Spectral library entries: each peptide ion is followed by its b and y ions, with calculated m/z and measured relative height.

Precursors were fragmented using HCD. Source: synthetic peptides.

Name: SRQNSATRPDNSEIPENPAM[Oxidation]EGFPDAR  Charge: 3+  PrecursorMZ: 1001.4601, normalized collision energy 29
175.1190	6	y1
246.1561	100	y2
451.2336	9	b8^2
458.2358	3	y4
553.7504	2	y10^2
557.2734	67	b10^2
614.2949	5	b11^2
657.8109	2	b12^2
662.3256	7	y6
722.3322	18	b13^2
723.8195	5	y13^2
778.8742	19	b14^2
791.3682	2	y7
891.9219	14	b16^2
948.9434	10	b17^2
997.4697	5	b18^2
1032.9883	2	b19^2
1106.4935	5	y10
1106.5060	5	b20^2
1113.5396	3	b10
1171.0273	4	b21^2
1220.5365	5	y11
1273.0723	3	b23^2
1316.0906	2	y24^2
1379.1121	46	b25^2
1380.1199	33	y25^2
1414.6306	2	b26^2
1446.6318	7	y13
1889.8334	3	y17

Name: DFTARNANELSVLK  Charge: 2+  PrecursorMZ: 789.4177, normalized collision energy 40
147.1128	100	y1
260.1969	72	y2
263.1026	25	b2
359.2653	9	y3
364.1503	11	b3
388.6879	3	b7^2
435.1874	2	b4
445.7094	6	b8^2
446.2973	13	y4
510.2307	21	b9^2
559.3813	3	y5
591.2885	14	b5
610.2888	3	b11^2
705.3315	10	b6
776.3686	16	b7
890.4115	37	b8
1019.4541	85	b9
1132.5382	11	b10
1219.5702	28	b11
1318.6385	9	b12

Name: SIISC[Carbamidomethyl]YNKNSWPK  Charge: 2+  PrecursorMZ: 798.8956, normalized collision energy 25
147.1128	8	y1
201.1234	32	b2
244.1656	100	y2
314.2074	12	b3
401.2395	9	b4
642.2955	46	y10^2
698.8375	75	y11^2
755.3796	13	y12^2
873.4577	12	y7
1036.5210	15	y8
1167.5463	16	b10
1196.5518	22	y9
1283.5837	42	y10
1353.6256	48	b11